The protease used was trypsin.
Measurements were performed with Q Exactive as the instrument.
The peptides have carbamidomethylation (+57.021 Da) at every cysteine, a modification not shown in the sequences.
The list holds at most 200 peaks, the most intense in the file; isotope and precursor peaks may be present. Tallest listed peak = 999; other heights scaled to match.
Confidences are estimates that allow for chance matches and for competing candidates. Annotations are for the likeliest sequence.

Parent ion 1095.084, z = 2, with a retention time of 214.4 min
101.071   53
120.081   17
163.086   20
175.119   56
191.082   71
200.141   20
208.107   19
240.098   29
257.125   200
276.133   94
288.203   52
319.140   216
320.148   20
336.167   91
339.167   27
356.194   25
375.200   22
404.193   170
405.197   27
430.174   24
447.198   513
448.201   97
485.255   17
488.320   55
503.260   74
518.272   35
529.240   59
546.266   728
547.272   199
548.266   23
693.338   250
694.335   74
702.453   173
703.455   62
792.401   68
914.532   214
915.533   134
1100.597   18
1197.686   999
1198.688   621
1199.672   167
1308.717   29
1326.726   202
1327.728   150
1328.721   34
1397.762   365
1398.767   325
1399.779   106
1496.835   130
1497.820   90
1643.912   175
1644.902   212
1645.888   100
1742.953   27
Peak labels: 175.119 (y1), 288.203 (y2), 488.320 (y4), 702.453 (y6), 914.532 (y8), 1197.686 (y11), 1326.726 (y12), 1397.762 (y13), 1496.835 (y14), 1643.912 (y15), 1742.953 (y16), 191.082 (b1), 319.140 (b2), 447.198 (b3), 546.266 (b4), 693.338 (b5), 792.401 (b6), 1308.717 (y12-H2O), 430.174 (b3-NH3), 529.240 (b4-NH3), 163.086 (a1), 518.272 (a4), 257.125 (internal QQ), 356.194 (internal QQV), 375.200 (internal QVF), 503.260 (internal QQVF), 101.071 (immonium Q), 120.081 (immonium F), 448.201 (b3 isotope), 547.272 (b4 isotope), 694.335 (b5 isotope), 703.455 (y6 isotope), 915.533 (y8 isotope), 1198.688 (y11 isotope), 1327.728 (y12 isotope), 1328.721 (y12 2nd isotope), 1398.767 (y13 isotope), 1399.779 (y13 2nd isotope), 1644.902 (y15 isotope)
Best candidate: [+43.0058]-FQQVFVAEPSVPDTISILR
Certainty: 0.90
Modified residues: carbamylation on the N-terminus
Monoisotopic mass: 2188.1528 Da
Share of listed intensity explained: 88%
Backbone bonds with an ion: 13 of 18
Measured neutral mass: 2188.153 Da